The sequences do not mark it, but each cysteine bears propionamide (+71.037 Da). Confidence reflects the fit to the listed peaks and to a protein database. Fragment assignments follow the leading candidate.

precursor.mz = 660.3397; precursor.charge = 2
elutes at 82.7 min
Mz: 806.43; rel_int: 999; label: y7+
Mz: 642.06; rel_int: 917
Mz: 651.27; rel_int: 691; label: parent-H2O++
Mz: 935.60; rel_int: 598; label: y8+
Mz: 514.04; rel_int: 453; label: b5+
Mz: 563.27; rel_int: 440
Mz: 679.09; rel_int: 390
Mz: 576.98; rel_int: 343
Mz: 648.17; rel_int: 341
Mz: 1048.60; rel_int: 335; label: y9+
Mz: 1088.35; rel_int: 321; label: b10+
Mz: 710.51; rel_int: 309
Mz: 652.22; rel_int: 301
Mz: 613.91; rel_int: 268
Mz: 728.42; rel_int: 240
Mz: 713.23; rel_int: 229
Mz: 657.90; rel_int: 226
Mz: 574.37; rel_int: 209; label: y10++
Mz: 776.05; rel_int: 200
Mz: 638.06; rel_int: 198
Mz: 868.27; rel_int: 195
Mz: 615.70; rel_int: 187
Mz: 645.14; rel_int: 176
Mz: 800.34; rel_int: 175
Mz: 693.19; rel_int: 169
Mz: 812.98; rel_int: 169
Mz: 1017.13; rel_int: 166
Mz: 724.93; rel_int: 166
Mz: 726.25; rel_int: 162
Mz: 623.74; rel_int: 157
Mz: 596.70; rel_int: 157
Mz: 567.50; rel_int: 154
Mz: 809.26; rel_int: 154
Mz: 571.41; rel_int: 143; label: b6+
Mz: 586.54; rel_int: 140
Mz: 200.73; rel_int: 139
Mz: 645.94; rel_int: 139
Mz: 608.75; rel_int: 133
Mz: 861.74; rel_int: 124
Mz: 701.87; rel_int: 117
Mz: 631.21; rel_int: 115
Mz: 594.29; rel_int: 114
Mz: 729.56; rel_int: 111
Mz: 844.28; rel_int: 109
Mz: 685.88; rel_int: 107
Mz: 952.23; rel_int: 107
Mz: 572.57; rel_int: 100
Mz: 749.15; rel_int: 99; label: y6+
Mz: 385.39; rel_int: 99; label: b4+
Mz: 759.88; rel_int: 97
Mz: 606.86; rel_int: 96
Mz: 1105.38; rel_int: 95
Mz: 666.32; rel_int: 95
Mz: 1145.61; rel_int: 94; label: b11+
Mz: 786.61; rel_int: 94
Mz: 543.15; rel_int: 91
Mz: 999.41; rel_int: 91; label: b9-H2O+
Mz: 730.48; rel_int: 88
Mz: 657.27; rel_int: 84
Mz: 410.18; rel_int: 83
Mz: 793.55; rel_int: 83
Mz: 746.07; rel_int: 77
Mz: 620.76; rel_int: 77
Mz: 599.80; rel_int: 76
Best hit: ATVIEGPYWAGR
Conf.: 99%
Competing matches: n/a
Mods: none | Monoisotopic mass: 1318.6670 Da | Mass error: -1.6 ppm | Intensity explained: 31% | Cleavages seen: 7 of 11 | Protein match: (Fe-S)-binding protein (Defa_16920, A0ABQ0E916) | Residues the ladder does not order: A1-T2, P7-A10

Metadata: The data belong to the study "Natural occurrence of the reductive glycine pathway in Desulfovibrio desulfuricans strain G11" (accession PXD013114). The sample material stems from Desulfovibrio falkowii. Conditions of this sample: strain: G11 (DSM 7057); material: cells; medium: heterotrophic (acetate/H2/CO2/sulphate); time: late exponential phase. Digestion protease: trypsin. Setup: LTQ Orbitrap, CID. Expect fragment mass errors of up to 0.5 m/z.